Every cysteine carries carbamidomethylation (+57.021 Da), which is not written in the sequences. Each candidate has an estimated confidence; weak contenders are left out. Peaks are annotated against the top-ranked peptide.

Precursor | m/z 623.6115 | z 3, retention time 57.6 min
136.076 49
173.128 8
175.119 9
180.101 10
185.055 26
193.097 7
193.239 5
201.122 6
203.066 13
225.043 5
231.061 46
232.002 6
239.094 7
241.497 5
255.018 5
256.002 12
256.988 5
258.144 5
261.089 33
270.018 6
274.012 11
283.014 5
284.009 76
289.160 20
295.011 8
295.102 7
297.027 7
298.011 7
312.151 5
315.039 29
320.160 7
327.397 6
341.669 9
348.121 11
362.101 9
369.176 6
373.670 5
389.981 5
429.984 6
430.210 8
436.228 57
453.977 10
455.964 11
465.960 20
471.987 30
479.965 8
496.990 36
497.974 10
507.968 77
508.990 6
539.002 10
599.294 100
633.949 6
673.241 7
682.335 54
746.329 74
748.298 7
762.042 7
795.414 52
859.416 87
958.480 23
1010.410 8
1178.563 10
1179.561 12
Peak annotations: [(175.119, "y(1) +R"), (289.160, "y(2) +N"), (436.228, "y(3) +F"), (599.294, "y(4) +Y"), (746.329, "y(5) +M[Oxidation]"), (373.670, "y(5)++"), (859.416, "y(6) +L"), (430.210, "y(6)++"), (958.480, "y(7) +V"), (1178.563, "y(9) +GY"), (231.061, "b(2) +DD"), (362.101, "b(3) +M"), (1010.410, "b(9)"), (341.669, "y(5)-CH4SO++"), (795.414, "y(6)-CH4SO"), (673.241, "b(6)-H2O"), (203.066, "a(2)"), (173.128, "internal-SL-CO"), (201.122, "internal-SL"), (258.144, "internal-SLG"), (261.089, "internal-ME"), (320.160, "internal-GYV"), (348.121, "internal-MES"), (136.076, "Imm-Y"), (1179.561, "y(9) isotope")]
Putative peptide: DDMESLGYVLM[Oxidation]YFNR (confidence 0.99)
Molecular formula: C82H121N19O27S2 | Theoretical neutral mass: 1867.8121 Da | Precursor error: +0.3 ppm | Bond coverage: 10 of 14 | Protein's organism: Homo sapiens | Measured neutral mass: 1867.813 Da | Order taken from the database: E4-L6, G7-Y8

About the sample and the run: The sample was taken from Homo sapiens. Proteins were subjected to digestion with trypsin. Fragment ions were generated by HCD.